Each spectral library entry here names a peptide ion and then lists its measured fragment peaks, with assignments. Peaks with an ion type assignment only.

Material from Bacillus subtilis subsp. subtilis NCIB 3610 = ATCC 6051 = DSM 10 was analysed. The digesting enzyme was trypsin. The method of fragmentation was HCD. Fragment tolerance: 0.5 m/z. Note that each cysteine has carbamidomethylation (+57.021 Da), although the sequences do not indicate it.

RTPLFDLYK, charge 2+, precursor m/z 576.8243
<pre>
- 241.14 [2] b(2)-17
- 258.12 [5] b(2)
- 292.21 [5] y(2)-18
- 310.26 [30] y(2)
- 423.25 [16] y(3)
- 424.20 [5] y(3) isotope
- 468.29 [13] b(4)
- 538.18 [4] y(4)
- 615.29 [6] b(5)
- 713.32 [6] b(6)-17
- 730.39 [100] b(6)
- 731.45 [25] b(6) isotope
- 826.36 [3] b(7)-17
- 843.40 [41] b(7)
- 844.43 [14] b(7) isotope
- 895.38 [3] y(7)
- 896.42 [2] y(7) isotope
- 978.49 [13] y(8)-18 or a(8)
- 996.41 [2] y(8)
- 1006.44 [21] b(8)
- 1007.53 [11] b(8) isotope
</pre>
Confidence: near certain

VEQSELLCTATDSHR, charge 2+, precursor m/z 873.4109
<pre>
- 201.11 [20] a(2)
- 229.12 [34] b(2)
- 312.18 [15] y(2)
- 339.08 [5] b(3)-18
- 357.21 [26] b(3)
- 399.23 [57] y(3)
- 400.26 [7] y(3) isotope
- 426.07 [10] b(4)-18
- 444.12 [10] b(4)
- 474.17 [8] y(8)^2
- 514.17 [16] y(4)
- 545.25 [7] a(5)
- 555.22 [16] b(5)-18
- 573.28 [19] b(5)
- 615.20 [22] y(5)
- 616.20 [5] y(5) isotope
- 668.27 [10] b(6)-18 or y(6)-18
- 686.23 [46] y(6)
- 687.21 [6] y(6) isotope
- 695.33 [6] y(12)^2
- 750.48 [19] y(13)-18^2
- 787.24 [46] y(7)
- 788.30 [9] y(7) isotope
- 864.55 [6] precursor-18^2
- 947.35 [100] y(8)
- 948.43 [20] y(8) isotope
- 1060.48 [82] y(9)
- 1061.58 [24] y(9) isotope
- 1173.47 [48] y(10)
- 1174.41 [21] y(10) isotope
</pre>
Confidence: near certain

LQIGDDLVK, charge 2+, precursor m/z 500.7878
<pre>
- 214.17 [8] a(2)
- 225.08 [25] b(2)-17
- 242.15 [64] b(2)
- 246.17 [13] y(2)
- 355.16 [8] b(3)
- 359.18 [9] y(3)
- 435.34 [25] y(8)-18^2
- 474.15 [11] y(4)
- 589.32 [3] y(5)
- 625.15 [5] b(6)-17
- 646.29 [49] y(6)
- 647.34 [7] y(6) isotope
- 759.37 [100] y(7)
- 760.35 [23] y(7) isotope
- 870.36 [21] y(8)-17
- 871.47 [6] y(8)-17 isotope
- 887.40 [6] y(8)
</pre>
Confidence: near certain